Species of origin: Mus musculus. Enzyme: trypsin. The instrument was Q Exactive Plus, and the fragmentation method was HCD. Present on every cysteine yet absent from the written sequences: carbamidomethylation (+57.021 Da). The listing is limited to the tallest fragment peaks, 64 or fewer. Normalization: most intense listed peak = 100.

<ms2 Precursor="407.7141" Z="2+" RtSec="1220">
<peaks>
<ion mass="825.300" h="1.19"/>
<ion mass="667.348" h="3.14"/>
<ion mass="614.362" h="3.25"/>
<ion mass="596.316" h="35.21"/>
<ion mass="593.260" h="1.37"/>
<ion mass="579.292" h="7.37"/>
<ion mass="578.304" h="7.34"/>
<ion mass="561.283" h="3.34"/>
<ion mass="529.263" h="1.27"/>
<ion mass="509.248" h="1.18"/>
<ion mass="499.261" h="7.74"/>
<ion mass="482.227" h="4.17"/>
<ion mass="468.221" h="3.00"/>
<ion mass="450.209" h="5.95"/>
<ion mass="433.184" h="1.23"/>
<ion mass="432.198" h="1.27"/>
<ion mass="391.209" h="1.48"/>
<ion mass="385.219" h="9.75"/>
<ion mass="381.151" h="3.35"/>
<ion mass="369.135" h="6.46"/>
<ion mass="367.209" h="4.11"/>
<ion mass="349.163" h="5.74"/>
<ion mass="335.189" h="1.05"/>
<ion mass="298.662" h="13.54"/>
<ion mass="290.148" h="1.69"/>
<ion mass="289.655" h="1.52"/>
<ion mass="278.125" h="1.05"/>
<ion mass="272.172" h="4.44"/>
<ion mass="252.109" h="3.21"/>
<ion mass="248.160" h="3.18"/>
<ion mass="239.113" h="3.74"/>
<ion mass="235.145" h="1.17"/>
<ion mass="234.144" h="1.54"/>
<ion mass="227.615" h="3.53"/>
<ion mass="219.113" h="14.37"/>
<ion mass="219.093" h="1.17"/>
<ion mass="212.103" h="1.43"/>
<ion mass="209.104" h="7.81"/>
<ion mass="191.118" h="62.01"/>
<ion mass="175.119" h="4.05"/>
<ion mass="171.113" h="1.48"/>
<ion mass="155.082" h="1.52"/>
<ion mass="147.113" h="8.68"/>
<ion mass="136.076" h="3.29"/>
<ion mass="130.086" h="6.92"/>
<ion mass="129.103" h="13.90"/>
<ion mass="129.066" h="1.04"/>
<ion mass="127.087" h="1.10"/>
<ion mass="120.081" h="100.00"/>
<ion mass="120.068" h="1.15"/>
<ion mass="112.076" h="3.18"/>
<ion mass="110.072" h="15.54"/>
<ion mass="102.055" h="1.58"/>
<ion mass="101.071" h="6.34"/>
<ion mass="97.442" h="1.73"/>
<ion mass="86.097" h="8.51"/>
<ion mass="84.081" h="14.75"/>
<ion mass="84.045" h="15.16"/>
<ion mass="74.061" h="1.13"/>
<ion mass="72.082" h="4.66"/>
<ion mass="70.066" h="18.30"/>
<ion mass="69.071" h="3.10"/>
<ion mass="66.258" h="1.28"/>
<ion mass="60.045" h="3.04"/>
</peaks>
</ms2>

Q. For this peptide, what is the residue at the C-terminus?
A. K (lysine).

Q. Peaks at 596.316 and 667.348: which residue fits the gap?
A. The gap equals 71.032 and corresponds to alanine (A), which has a residue mass of 71.037.

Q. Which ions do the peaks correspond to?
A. 147.113 y1; 248.160 y2; 385.219 y3; 499.261 y4; 596.316 y5; 298.662 y5 2+; 667.348 y6; 219.113 b2; 129.103 y1-H2O; 130.086 y1-NH3; 367.209 y3-H2O; 578.304 y5-H2O; 579.292 y5-NH3; 289.655 y5-H2O 2+; 290.148 y5-NH3 2+; 191.118 a2; 212.103 PN internal; 239.113 HT internal; 252.109 NH internal; 349.163 PNH internal; 450.209 PNHT internal; 70.066 imm. P; 74.061 imm. T; 84.081 imm. K-NH3; 110.072 imm. H; 120.081 imm. F

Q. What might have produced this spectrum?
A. FAPNHTK
Confidence: 0.99
Alternative assignments: nothing close

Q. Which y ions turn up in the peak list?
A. y1, y2, y3, y4, y5 and y6.

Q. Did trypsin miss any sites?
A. No missed sites.

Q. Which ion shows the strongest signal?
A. The peak at m/z 120.081 is the ion imm. F, which here means the immonium ion of phenylalanine.